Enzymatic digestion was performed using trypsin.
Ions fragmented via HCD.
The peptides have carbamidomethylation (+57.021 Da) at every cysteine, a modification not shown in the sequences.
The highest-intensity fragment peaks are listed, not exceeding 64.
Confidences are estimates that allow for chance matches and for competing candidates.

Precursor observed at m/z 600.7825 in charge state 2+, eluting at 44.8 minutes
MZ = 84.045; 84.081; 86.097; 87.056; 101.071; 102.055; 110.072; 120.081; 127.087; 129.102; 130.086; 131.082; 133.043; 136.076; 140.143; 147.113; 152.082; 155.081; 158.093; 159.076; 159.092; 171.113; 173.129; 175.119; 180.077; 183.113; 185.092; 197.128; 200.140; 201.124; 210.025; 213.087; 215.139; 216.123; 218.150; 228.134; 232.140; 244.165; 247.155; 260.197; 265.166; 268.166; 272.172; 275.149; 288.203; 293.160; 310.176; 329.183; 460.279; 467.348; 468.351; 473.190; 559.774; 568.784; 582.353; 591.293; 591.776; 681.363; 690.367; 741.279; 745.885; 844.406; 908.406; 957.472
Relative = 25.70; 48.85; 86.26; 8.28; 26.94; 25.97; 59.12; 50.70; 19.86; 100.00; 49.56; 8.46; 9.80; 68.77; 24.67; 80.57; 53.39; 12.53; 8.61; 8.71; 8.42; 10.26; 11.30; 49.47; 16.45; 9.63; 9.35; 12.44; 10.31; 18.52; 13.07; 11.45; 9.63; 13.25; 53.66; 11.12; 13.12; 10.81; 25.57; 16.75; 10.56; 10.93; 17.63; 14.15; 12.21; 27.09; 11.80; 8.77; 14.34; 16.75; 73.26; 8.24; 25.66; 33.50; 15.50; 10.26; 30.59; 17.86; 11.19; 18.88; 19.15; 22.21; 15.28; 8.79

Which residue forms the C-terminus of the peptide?
Residue: lysine (K).

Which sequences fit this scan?
(ac)-HLDM(ox)ADLEAK - 90%

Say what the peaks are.
129.102 y1-H2O | 86.097 immonium L/I | 147.113 y1 | 110.072 immonium H | 218.150 y2 | 152.082 a1 | 130.086 y1-NH3 | 84.081 immonium K-NH3 | 568.784 precursor-CH4SO++ | 591.776 precursor-H2O++ | 293.160 b2 | 102.055 immonium E | 84.045 immonium E-H2O | 844.406 y8-CH4SO | 741.279 b6 | 201.124 y2-NH3 | 180.077 b1 | 908.406 y8 | 460.279 y4 | 275.149 b2-H2O | 265.166 a2 | 200.140 y2-H2O | 329.183 y3-H2O